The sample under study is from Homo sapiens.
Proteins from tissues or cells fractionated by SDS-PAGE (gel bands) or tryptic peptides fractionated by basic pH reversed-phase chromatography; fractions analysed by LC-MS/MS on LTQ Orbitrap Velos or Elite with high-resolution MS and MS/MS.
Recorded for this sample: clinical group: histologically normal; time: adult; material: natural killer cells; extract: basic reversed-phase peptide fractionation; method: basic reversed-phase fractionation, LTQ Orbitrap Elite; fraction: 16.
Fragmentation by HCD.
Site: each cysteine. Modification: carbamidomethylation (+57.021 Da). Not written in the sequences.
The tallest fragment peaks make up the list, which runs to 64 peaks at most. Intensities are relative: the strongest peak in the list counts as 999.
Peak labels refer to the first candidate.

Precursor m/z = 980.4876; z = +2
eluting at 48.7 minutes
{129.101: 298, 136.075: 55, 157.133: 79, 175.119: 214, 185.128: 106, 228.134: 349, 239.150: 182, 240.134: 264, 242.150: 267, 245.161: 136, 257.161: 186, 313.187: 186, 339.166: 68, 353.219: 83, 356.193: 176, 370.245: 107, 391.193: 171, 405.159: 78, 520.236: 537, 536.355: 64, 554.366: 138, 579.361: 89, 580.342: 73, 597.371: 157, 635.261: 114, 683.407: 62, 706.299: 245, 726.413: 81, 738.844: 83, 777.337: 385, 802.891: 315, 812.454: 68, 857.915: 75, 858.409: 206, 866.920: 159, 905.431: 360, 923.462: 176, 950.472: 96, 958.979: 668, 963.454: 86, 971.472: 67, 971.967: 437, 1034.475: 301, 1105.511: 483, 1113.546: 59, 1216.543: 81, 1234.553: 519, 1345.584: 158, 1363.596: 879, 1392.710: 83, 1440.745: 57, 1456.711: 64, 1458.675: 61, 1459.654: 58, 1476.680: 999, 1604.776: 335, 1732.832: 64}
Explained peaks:
175.119 y1
391.193 y3
520.236 y4
635.261 y5
706.299 y6
777.337 y7
905.431 y8
1034.475 y9
1105.511 y10
1234.553 y11
1363.596 y12
1476.680 y13
738.844 y13^2
1604.776 y14
802.891 y14^2
1732.832 y15
866.920 y15^2
923.462 y16^2
228.134 b2
356.193 b3
597.371 b5
726.413 b6
1216.543 y11-18
1345.584 y12-18
1458.675 y13-18
1459.654 y13-17
857.915 y15-18^2
858.409 y15-17^2
339.166 b3-17
579.361 b5-18
580.342 b5-17
971.472 parent-18^2
971.967 parent-17^2
242.150 int LQ
257.161 int QK
370.245 int LQK
Match: [+43.0058]-ALQKLEEAEKAADESER 0.99
Mods: carbamylation on the N-terminus
Neutral mass: 1958.961 Da
Residues whose order the peaks leave open: S15-E16